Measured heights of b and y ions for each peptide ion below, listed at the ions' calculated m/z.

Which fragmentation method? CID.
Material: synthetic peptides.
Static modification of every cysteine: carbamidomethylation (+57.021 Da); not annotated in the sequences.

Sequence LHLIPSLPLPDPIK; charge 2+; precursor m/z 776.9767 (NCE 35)
pk 251.150 130 b2
pk 357.250 40 y3
pk 364.234 400 b3
pk 477.318 270 b4
pk 569.329 40 y5
pk 661.403 20 b6
pk 720.435 40 y13 2+
pk 979.582 20 y9
pk 984.624 20 b9
pk 1076.635 999 y10
pk 1189.719 170 y11
pk 1196.704 40 b11
pk 1302.803 200 y12

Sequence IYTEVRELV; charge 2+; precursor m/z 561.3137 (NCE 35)
pk 231.170 34 y2
pk 277.155 363 b2
pk 360.213 11 y3
pk 378.202 79 b3
pk 381.711 23 b6 2+
pk 423.240 170 y7 2+
pk 446.232 182 b7 2+
pk 502.774 999 b8 2+
pk 504.772 102 y8 2+
pk 507.245 79 b4
pk 516.314 272 y4
pk 606.313 45 b5
pk 615.382 159 y5
pk 744.425 159 y6
pk 762.414 68 b6
pk 845.473 863 y7
pk 891.457 136 b7
pk 1004.541 182 b8
pk 1008.536 34 y8

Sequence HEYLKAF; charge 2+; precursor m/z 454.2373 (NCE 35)
pk 166.086 315 y1
pk 237.123 460 y2
pk 239.655 13 y4 2+
pk 267.109 408 b2
pk 272.132 26 b4 2+
pk 336.179 26 b5 2+
pk 365.218 145 y3
pk 371.698 999 b6 2+
pk 430.172 145 b3
pk 478.302 66 y4
pk 543.256 421 b4
pk 641.366 486 y5
pk 671.351 592 b5
pk 742.388 66 b6
pk 770.408 276 y6

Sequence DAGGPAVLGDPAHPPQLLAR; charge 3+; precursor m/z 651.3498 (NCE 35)
pk 301.114 50 b4
pk 398.167 30 b5
pk 466.277 10 y8 2+
pk 469.204 40 b6
pk 550.322 250 y10 2+
pk 568.273 220 b7
pk 607.836 80 y11 2+
pk 636.346 450 y12 2+
pk 681.357 140 b8
pk 692.888 999 y13 2+
pk 738.378 20 b9
pk 742.423 210 y14 2+
pk 777.941 40 y15 2+
pk 794.488 30 y7
pk 826.468 420 y16 2+
pk 853.405 30 b10
pk 854.978 50 y17 2+
pk 883.489 300 y18 2+

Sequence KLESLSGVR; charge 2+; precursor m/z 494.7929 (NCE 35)
pk 175.119 40 y1
pk 242.186 70 b2
pk 331.209 60 y3
pk 371.229 80 b3
pk 418.241 210 y4
pk 458.261 20 b4
pk 531.325 100 y5
pk 571.345 50 b5
pk 618.357 430 y6
pk 658.377 20 b6
pk 747.400 999 y7
pk 814.467 50 b8
pk 860.484 809 y8

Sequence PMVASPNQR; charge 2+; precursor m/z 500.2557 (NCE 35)
pk 175.119 30 y1
pk 229.101 480 b2
pk 257.640 10 y4 2+
pk 301.156 10 y5 2+
pk 303.178 50 y2
pk 328.169 360 b3
pk 386.209 60 y7 2+
pk 399.206 290 b4
pk 417.220 30 y3
pk 451.729 60 y8 2+
pk 486.238 220 b5
pk 514.273 410 y4
pk 583.291 20 b6
pk 601.305 589 y5
pk 672.342 859 y6
pk 697.334 40 b7
pk 771.411 999 y7
pk 825.392 30 b8
pk 902.451 90 y8

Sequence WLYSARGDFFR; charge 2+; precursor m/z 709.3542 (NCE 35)
pk 300.171 60 b2
pk 322.187 20 y2
pk 434.725 70 y7 2+
pk 463.234 30 b3
pk 469.256 969 y3
pk 478.241 30 y8 2+
pk 559.773 80 y9 2+
pk 584.283 20 y4
pk 616.315 40 y10 2+
pk 621.303 10 b5
pk 622.298 20 b10 2+
pk 641.304 140 y5
pk 777.404 80 b6
pk 797.405 20 y6
pk 834.426 20 b7
pk 949.453 999 b8
pk 955.474 10 y8
pk 1096.521 40 b9
pk 1118.538 20 y9
pk 1243.589 120 b10

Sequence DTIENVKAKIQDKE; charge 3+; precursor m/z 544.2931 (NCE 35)
pk 217.082 94 b2
pk 276.155 106 y2
pk 316.666 24 y5 2+
pk 330.166 24 b3
pk 380.714 24 y6 2+
pk 391.182 35 y3
pk 416.232 47 y7 2+
pk 459.209 35 b4
pk 480.280 106 y8 2+
pk 500.277 24 b9 2+
pk 519.241 47 y4
pk 529.814 71 y9 2+
pk 556.819 24 b10 2+
pk 573.251 12 b5
pk 586.835 212 y10 2+
pk 620.848 24 b11 2+
pk 632.325 94 y5
pk 651.357 729 y11 2+
pk 672.320 35 b6
pk 678.362 223 b12 2+
pk 707.899 999 y12 2+
pk 742.409 599 b13 2+
pk 758.422 35 y13 2+
pk 760.420 24 y6
pk 831.457 47 y7
pk 871.452 24 b8
pk 959.552 24 y8
pk 999.547 24 b9

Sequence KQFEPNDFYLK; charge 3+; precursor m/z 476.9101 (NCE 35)
pk 147.113 80 y1
pk 212.134 150 y3 2+
pk 257.161 40 b2
pk 260.197 140 y2
pk 267.140 120 b4 2+
pk 285.668 90 y4 2+
pk 315.666 40 b5 2+
pk 343.181 140 y5 2+
pk 372.687 350 b6 2+
pk 400.203 30 y6 2+
pk 404.229 180 b3
pk 423.260 549 y3
pk 430.201 430 b7 2+
pk 448.729 999 y7 2+
pk 503.735 200 b8 2+
pk 513.251 80 y8 2+
pk 533.272 909 b4
pk 570.329 480 y4
pk 585.267 150 b9 2+
pk 586.785 70 y9 2+
pk 630.325 80 b5
pk 641.809 150 b10 2+
pk 650.814 50 y10 2+
pk 685.356 679 y5
pk 744.367 40 b6
pk 799.398 100 y6
pk 859.394 50 b7
pk 896.451 80 y7

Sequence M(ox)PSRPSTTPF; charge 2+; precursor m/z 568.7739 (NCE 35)
pk 166.086 20 y1
pk 245.095 30 b2
pk 263.139 719 y2
pk 364.187 40 y3
pk 387.184 20 b7 2+
pk 403.214 20 y7 2+
pk 437.708 40 b8 2+
pk 446.730 10 y8 2+
pk 486.234 160 b9 2+
pk 488.229 70 b4
pk 495.256 100 y9 2+
pk 552.266 50 y5
pk 649.319 80 y6
pk 672.313 20 b6
pk 773.361 50 b7
pk 805.420 20 y7
pk 874.409 999 b8
pk 892.452 30 y8
pk 971.461 20 b9
pk 989.505 20 y9

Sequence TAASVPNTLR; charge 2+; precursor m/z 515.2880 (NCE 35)
pk 173.092 60 b2
pk 244.129 50 b3
pk 300.677 10 y5 2+
pk 331.161 40 b4
pk 429.246 100 y8 2+
pk 430.230 280 b5
pk 600.346 999 y5
pk 699.415 100 y6
pk 786.447 150 y7
pk 857.484 180 y8

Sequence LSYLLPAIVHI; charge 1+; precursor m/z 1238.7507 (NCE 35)
pk 364.187 20 b3
pk 368.229 30 y3
pk 477.271 40 b4
pk 481.313 40 y4
pk 552.350 10 y5
pk 590.355 100 b5
pk 649.403 490 y6
pk 758.445 150 b7
pk 762.487 80 y7
pk 871.529 90 b8
pk 875.571 50 y8
pk 970.597 130 b9
pk 1038.635 60 y9
pk 1107.656 999 b10
pk 1125.667 230 y10

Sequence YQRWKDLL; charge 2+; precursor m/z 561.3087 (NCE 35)
pk 245.186 80 y2
pk 292.129 50 b2
pk 360.213 10 y3
pk 381.706 70 b5 2+
pk 439.219 310 b6 2+
pk 448.230 120 b3
pk 479.777 50 y7 2+
pk 488.308 60 y4
pk 495.761 999 b7 2+
pk 634.310 60 b4
pk 674.387 40 y5
pk 762.405 270 b5
pk 830.488 100 y6
pk 877.432 200 b6
pk 990.516 10 b7

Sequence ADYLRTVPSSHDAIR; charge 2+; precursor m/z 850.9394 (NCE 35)
pk 359.240 90 y3
pk 474.267 10 y4
pk 611.326 10 y5
pk 614.309 20 b11 2+
pk 619.320 20 b5
pk 619.834 10 y11 2+
pk 671.823 40 b12 2+
pk 676.376 20 y12 2+
pk 698.358 10 y6
pk 707.341 50 b13 2+
pk 757.907 999 y13 2+
pk 763.884 40 b14 2+
pk 819.436 50 b7
pk 882.443 90 y8
pk 981.511 30 y9
pk 1082.559 40 y10
pk 1227.612 10 b11
pk 1342.639 120 b12
pk 1526.760 30 b14